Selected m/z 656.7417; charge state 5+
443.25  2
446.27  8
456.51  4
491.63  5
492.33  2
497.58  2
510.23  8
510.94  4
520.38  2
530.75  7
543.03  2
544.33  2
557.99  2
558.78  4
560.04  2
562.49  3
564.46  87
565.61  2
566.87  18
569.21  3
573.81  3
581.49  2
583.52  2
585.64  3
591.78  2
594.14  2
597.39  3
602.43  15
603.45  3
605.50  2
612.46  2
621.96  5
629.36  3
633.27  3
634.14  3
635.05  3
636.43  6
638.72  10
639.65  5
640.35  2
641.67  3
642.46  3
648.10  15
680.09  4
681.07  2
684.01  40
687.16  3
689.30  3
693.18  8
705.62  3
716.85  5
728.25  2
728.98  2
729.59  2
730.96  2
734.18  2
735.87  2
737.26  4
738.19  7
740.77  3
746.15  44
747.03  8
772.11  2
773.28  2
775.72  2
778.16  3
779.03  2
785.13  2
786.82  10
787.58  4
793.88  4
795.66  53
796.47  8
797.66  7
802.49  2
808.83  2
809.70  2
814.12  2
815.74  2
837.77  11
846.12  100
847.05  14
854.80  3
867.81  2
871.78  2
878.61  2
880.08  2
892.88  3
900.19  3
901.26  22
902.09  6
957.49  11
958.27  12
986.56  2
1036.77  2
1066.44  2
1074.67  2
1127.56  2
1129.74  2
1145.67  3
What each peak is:
y10²⁺	566.87
y11²⁺ +A	602.43
y12²⁺ +Y	684.01
y15²⁺ +PNI	846.12
y15³⁺	564.46
b4	446.27
b13²⁺	746.15
b14²⁺ +V	795.66
b16²⁺ +PN	901.26
b17²⁺ +I	957.49
b11²⁺ or b17³⁺	638.72
b14-H2O²⁺ or b14-NH3²⁺	786.82
Rank 1: KGFIPVNDKFETNVPNIYAIGDIATSHYR (high, 99%)
PTMs: none; Theoretical neutral mass: 3278.6724 Da; Matched intensity: 58%; Order not shown by the fragments: K1-I4, P5-N13, P15-N16, I20-R29

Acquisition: The sample was obtained from Staphylococcus aureus subsp. aureus str. Newman. Proteins were digested with trypsin. Fragmentation method: CID. MS2 resolution: low (0.5 m/z tolerance).